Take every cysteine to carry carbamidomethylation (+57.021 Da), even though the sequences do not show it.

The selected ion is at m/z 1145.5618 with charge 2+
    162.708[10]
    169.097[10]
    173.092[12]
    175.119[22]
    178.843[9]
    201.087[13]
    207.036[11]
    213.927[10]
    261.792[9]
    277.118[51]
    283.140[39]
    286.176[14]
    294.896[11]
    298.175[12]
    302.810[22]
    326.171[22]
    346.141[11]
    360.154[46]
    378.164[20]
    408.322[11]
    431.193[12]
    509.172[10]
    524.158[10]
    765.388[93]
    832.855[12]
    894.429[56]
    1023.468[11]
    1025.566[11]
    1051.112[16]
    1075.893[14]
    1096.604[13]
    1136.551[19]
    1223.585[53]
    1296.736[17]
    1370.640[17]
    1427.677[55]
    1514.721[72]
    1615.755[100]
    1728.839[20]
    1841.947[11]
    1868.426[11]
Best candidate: FETALLTSGFSLEEPTSFASR
Assignment confidence: 0.99
Formula: C103H156N24O35
Calculated monoisotopic mass: 2289.1165 Da
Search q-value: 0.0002
Taxon: Saccharomyces cerevisiae
Neutral mass: 2289.109 Da
Order not fixed by the main ion series: F1-E2, P15-S20
Matched peaks: 1615.76 = y(15); 765.39 = y(7); 1514.72 = y(14); 894.43 = y(8); 1427.68 = y(13); 1223.59 = y(11); 277.12 = b(2); 360.15 = b(3)-H2O; 175.12 = y(1); 378.16 = b(3); 1728.84 = y(16); 1136.55 = y(10); 1370.64 = y(12); 286.18 = int(TAL); 431.19 = b(4)-H2O; 173.09 = int(TA); 1841.95 = y(17); 1023.47 = y(9)

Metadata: The sample was prepared from Saccharomyces cerevisiae. Digested with trypsin. The peptides were measured on Q Exactive HF.